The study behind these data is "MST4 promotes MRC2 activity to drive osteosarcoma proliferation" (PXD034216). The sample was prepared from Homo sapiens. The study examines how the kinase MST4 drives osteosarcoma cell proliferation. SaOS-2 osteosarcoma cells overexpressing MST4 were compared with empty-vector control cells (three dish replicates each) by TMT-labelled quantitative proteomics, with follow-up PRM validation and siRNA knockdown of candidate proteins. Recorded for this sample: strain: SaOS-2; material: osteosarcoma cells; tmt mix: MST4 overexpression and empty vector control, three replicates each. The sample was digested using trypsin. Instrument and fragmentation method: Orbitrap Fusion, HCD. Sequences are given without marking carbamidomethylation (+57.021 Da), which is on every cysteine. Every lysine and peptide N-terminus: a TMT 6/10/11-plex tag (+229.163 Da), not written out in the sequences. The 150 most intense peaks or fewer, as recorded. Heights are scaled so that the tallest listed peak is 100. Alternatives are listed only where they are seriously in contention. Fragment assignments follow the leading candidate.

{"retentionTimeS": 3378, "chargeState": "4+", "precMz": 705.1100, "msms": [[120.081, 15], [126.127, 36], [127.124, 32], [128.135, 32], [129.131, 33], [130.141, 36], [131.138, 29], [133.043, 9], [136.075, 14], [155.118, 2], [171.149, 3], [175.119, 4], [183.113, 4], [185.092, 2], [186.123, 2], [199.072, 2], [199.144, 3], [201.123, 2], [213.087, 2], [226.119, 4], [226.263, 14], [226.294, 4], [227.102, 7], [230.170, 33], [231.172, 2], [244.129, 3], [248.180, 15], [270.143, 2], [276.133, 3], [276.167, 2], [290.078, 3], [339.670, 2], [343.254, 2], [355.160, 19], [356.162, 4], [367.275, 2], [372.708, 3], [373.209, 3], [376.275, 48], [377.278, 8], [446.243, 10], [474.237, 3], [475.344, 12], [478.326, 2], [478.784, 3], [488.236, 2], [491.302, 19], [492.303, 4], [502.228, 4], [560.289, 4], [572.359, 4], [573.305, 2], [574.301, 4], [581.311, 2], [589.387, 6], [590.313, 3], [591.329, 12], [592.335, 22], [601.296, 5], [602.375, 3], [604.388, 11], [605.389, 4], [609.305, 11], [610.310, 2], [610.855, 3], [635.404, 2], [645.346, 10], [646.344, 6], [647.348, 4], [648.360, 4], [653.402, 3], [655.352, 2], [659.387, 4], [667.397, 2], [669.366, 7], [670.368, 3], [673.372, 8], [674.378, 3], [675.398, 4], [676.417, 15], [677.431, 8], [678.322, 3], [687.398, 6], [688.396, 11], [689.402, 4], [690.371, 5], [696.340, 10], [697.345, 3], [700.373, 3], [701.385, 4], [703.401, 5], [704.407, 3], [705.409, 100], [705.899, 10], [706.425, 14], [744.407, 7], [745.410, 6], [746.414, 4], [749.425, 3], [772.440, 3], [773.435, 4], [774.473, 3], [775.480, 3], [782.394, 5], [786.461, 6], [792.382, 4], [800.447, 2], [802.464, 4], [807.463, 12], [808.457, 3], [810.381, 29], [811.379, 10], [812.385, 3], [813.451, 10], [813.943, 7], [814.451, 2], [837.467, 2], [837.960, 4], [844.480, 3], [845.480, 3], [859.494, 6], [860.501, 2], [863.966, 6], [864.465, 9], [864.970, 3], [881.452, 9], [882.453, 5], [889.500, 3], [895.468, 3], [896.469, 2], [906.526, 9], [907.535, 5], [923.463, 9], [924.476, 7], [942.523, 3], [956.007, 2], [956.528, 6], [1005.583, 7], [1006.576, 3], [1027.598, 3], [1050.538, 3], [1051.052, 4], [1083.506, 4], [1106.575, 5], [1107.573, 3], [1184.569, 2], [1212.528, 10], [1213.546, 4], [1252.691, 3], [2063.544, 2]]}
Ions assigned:
- y1, 376.275
- reporter, 126.127
- reporter, 130.141
- reporter, 129.131
- cleaved tag, 230.170
- reporter, 127.124
- reporter, 128.135
- b5, 810.381
- reporter, 131.138
- internal PEQ, 355.160
- imm. F, 120.081
- y4, 676.417
- imm. Y, 136.075
- y5, 807.463
- y2, 475.344
- b3, 609.305
- b2, 446.243
- b8, 1212.528
- b5+i, 811.379
- b4, 696.340
- b6, 923.463
- imm. C(cam), 133.043
- y6, 906.526
- y1+i, 377.278
- y7, 1005.583
- y3, 589.387
- y6+i, 907.535
- internal PEQFV, 601.296
- internal PEQF, 502.228
- b5-H2O, 792.382
- y3-NH3, 572.359
- internal PEQ+i, 356.162
- y4-NH3, 659.387
- b7, 1083.506
- a6, 895.468
- b5+2i, 812.385
- b4+i, 697.345
- y6-NH3, 889.500
- b4-H2O, 678.322
- a6+i, 896.469
- a3, 581.311
- b3+i, 610.310
- cleaved tag+i, 231.172
Ranking:
* SEYSNLCEPEQFVVVMSNVK	near certain
Formula: C118[13C]8H199N27[15N]2O39S2
Intensity explained: 48%
Cleavages seen: 14 of 19
Organism: Homo sapiens
Measured neutral mass: 2816.411 Da
Stretches of unproven order: S1-E2, P9-V13